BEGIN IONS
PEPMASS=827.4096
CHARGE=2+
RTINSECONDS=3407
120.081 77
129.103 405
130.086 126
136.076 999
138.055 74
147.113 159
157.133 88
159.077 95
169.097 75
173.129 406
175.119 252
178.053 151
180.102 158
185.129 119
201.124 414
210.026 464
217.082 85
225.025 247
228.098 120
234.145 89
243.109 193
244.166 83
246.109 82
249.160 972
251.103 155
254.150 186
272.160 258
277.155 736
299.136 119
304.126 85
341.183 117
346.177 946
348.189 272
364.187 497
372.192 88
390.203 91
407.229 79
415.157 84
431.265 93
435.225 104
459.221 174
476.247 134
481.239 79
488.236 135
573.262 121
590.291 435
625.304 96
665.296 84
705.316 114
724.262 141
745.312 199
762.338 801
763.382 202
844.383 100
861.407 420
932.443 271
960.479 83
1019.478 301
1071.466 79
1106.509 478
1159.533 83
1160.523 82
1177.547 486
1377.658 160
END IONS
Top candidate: LYSIASSAVGDNQNSK [99%]
Modified residues: none
Molecular formula: C69H112N20O27
Monoisotopic mass: 1652.8006 Da
Intensity explained: 79%
Peaks accounted for: 129.103 -> y1-H2O | 130.086 -> y1-NH3 | 136.076 -> imm. Y | 147.113 -> y1 | 157.133 -> internal IA-CO | 159.077 -> internal AS | 173.129 -> internal SI-CO | 185.129 -> internal IA | 201.124 -> internal SI | 228.098 -> internal ASS-H2O | 234.145 -> y2 | 243.109 -> internal NQ | 246.109 -> internal ASS | 249.160 -> a2 | 251.103 -> internal YS | 254.150 -> internal SIA-H2O | 272.160 -> internal SIA | 277.155 -> b2 | 346.177 -> b3-H2O | 348.189 -> y3 | 364.187 -> b3 | 415.157 -> internal GDNQ | 435.225 -> internal YSIA | 459.221 -> y4-NH3 | 476.247 -> y4 | 573.262 -> y5-NH3 | 590.291 -> y5 | 705.316 -> y6 | 745.312 -> y7-NH3 | 762.338 -> y7 | 844.383 -> y8-NH3 | 861.407 -> y8 | 932.443 -> y9 | 1019.478 -> y10 | 1106.509 -> y11 | 1159.533 -> y12-H2O | 1160.523 -> y12-NH3 | 1177.547 -> y12 | 1377.658 -> y14

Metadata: Sample conditions: organism: Montipora capitata; material: coral tissue and skeletal matrix. Digestion: trypsin. Instrument used: Q Exactive. Fragmentation used: HCD.